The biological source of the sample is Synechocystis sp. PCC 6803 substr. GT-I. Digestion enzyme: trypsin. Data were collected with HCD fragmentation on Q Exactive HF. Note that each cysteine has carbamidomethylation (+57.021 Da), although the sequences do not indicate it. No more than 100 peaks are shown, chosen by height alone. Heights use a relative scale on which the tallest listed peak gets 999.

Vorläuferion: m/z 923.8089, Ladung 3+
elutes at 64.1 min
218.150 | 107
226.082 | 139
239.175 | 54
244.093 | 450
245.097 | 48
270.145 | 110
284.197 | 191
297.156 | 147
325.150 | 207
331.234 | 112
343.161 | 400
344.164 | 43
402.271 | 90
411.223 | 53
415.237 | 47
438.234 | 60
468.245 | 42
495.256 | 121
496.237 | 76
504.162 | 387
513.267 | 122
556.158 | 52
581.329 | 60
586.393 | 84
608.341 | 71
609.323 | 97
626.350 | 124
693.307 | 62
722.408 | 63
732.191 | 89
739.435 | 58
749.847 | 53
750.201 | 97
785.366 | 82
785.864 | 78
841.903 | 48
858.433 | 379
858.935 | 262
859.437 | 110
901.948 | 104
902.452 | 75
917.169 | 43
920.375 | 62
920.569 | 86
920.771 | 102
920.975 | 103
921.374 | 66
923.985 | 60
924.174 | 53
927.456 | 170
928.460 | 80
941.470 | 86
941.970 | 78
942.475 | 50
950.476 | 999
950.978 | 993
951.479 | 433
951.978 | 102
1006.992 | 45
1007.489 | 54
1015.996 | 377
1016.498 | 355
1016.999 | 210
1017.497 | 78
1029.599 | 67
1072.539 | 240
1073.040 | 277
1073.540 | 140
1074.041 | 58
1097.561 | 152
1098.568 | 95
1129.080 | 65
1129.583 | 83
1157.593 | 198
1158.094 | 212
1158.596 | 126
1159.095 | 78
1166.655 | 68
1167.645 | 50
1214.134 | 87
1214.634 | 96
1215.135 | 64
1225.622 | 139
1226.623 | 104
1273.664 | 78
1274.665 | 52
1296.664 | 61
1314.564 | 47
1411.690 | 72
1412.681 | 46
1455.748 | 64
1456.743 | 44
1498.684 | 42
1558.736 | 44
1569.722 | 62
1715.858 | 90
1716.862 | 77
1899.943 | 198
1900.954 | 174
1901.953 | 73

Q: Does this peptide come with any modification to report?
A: No reportable modification.

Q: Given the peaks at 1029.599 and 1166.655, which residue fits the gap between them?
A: The interval measures 137.056 and matches histidine (H), residue mass 137.059.

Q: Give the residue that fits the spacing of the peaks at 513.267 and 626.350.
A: A gap of 113.083 fits leucine or isoleucine (L/I), residue mass 113.084.

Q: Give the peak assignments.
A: y2+ +AK at 218.150 | y3+ +L at 331.234 | y4+ +A at 402.271 | y6+ +AL at 586.393 | y10+ at 1029.599 | y11+ +H at 1166.655 | y14+ +SSD at 1455.748 | y16+ +PY at 1715.858 | y16++ at 858.433 | y17++ +S at 901.948 | y18+ +P at 1899.943 | y18++ at 950.476 | y19++ +M at 1015.996 | y20++ +L at 1072.539 | y21++ +I at 1129.080 | y22++ +G at 1157.593 | y23++ +L at 1214.134 | b2+ +EN at 244.093 | b3+ +V at 343.161 | b5+ +LG at 513.267 | b6+ +I at 626.350 | b7+ +L at 739.435 | y18-H2O++ at 941.470 | y19-H2O++ at 1006.992 | b2-H2O+ at 226.082 | b3-H2O+ at 325.150 | b4-H2O+ at 438.234 | b5-H2O+ at 495.256 | b5-NH3+ at 496.237 | b6-H2O+ at 608.341 | b6-NH3+ at 609.323 | b7-NH3+ at 722.408 | b12-H2O+ at 1296.664 | int. LGI at 284.197 | int. GILM at 415.237 | b2+ iso1 at 245.097 | b3+ iso1 at 344.164 | y16++ iso1 at 858.935 | y16++ iso2 at 859.437 | y17++ iso1 at 902.452 | y18-H2O++ iso1 at 941.970 | y18-H2O++ iso2 at 942.475 | y18++ iso1 at 950.978 | y18++ iso2 at 951.479 | y18++ iso3 at 951.978 | y19-H2O++ iso1 at 1007.489 | y19++ iso1 at 1016.498 | y19++ iso2 at 1016.999 | y19++ iso3 at 1017.497 | y20++ iso1 at 1073.040 | y20++ iso2 at 1073.540 | y20++ iso3 at 1074.041 | y21++ iso1 at 1129.583 | y22++ iso1 at 1158.094 | y22++ iso2 at 1158.596 | y22++ iso3 at 1159.095 | y23++ iso1 at 1214.634 | y23++ iso2 at 1215.135 | y14+ iso1 at 1456.743 | y16+ iso1 at 1716.862 | y18+ iso1 at 1900.954 | y18+ iso2 at 1901.953

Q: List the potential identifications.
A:
1. ENVLGILMPSPYSSDHSIQDALALAK: 99%

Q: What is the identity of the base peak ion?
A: The ion at m/z 950.476 is y18++, corresponding to the last 18 residues (PSPYSSDHSIQDALALAK), charge 2+.

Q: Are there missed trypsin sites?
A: No.

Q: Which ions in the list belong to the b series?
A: b2, b3, b5, b6 and b7.

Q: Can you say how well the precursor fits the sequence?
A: The calculated m/z comes out at 923.8091, for an error of -0.2 ppm.